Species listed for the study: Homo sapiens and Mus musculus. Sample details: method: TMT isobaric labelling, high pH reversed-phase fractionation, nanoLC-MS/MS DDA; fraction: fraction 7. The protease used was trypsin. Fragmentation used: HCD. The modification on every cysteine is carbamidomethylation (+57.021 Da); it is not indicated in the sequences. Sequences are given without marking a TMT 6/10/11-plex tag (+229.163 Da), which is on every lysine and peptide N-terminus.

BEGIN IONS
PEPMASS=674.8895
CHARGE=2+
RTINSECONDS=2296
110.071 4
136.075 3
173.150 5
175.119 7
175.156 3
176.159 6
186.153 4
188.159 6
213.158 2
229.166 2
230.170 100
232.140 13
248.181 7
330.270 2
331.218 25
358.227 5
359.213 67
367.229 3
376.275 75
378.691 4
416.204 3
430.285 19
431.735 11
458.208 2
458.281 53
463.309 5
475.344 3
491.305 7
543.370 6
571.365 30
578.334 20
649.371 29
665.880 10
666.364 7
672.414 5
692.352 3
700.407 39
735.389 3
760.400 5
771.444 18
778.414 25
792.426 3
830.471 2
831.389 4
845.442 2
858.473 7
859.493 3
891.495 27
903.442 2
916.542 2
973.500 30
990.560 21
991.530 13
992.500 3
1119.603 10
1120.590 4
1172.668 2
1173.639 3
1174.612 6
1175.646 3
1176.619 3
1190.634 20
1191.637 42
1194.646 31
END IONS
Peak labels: 376.275 = y1, 491.305 = y2, 578.334 = y3, 649.371 = y4, 778.414 = y5, 891.495 = y6, 990.560 = y7, 359.213 = b1, 458.281 = b2, 571.365 = b3, 700.407 = b4, 771.444 = b5, 858.473 = b6, 973.500 = b7, 760.400 = y5-H2O, 331.218 = a1, 430.285 = a2, 543.370 = a3, 672.414 = a4, 665.880 = prec-H2O++, 213.158 = int(VI), 230.170 = cleaved tag
Putative IDs: {"EVIEASDK": 0.99}
Elemental formula: C53[13C]8H103N11[15N]2O20
Monoisotopic mass: 1347.7651 Da
Precursor error: -0.5 ppm
Bonds covered: 7 of 7
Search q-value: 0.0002
Observed mass: 1347.764 Da
Stretches of unproven order: none